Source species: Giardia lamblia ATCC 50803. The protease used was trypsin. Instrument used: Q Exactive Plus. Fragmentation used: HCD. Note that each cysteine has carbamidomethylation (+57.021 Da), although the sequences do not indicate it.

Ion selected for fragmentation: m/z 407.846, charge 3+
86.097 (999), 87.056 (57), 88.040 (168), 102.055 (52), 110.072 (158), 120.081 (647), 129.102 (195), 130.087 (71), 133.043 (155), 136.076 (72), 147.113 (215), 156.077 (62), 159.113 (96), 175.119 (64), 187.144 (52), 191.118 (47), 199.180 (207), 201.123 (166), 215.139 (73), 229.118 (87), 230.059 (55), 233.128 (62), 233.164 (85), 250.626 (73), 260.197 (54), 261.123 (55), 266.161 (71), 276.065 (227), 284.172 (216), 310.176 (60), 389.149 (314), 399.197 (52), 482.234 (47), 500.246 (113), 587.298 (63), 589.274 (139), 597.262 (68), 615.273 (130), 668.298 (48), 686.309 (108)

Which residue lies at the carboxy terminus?
Lysine, written K.

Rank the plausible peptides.
#1 CDLFADTN(+0.98)HK (99%)

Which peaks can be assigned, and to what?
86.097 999 imm L/I
87.056 57 ?
88.040 168 imm D
102.055 52 ?
110.072 158 imm H
120.081 647 imm F
129.102 195 y1-18
130.087 71 y1-17
133.043 155 a1
136.076 72 ?
147.113 215 y1
156.077 62 ?
159.113 96 ?
175.119 64 ?
187.144 52 ?
191.118 47 ?
199.180 207 ?
201.123 166 internal DL-28
215.139 73 ?
229.118 87 internal DL
230.059 55 ?
233.128 62 ?
233.164 85 ?
250.626 73 y4(2+)
260.197 54 ?
261.123 55 ?
266.161 71 y2-18
276.065 227 b2
284.172 216 y2
310.176 60 ?
389.149 314 b3
399.197 52 y3
482.234 47 y4-18
500.246 113 y4
587.298 63 ?
589.274 139 ?
597.262 68 y5-18
615.273 130 y5
668.298 48 y6-18
686.309 108 y6

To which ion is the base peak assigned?
The signal at m/z 86.097 corresponds to imm L/I, namely the immonium ion of leucine or isoleucine.

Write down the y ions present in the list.
y1, y2, y3, y4, y5 and y6.

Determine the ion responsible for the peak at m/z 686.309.
m/z 686.309, ion y6, the last 6 residues (ADTNHK), charge 1+.

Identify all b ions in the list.
b2 and b3.